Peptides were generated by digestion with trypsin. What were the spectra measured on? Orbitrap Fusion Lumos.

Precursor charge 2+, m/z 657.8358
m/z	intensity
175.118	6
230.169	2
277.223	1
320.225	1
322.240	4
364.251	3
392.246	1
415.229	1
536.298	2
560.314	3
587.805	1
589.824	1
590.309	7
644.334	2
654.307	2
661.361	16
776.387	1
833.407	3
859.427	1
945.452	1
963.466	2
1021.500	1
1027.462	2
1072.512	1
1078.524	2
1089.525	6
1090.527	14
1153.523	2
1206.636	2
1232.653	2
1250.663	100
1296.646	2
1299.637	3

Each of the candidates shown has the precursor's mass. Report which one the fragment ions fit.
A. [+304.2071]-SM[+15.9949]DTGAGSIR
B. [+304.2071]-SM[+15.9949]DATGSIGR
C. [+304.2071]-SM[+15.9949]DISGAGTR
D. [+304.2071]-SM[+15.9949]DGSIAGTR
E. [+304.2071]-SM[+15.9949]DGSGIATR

Answer: A

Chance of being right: 99%
Peak assignments: 175.12 y1, 364.25 a1, 392.25 b1, 415.23 y4-NH3, 560.31 y6, 590.31 b3-CH4SO, 644.33 y7-NH3, 654.31 b3, 661.36 y7, 776.39 y8, 859.43 y9-CH4SO, 963.47 b8-CH4SO, 1027.46 b8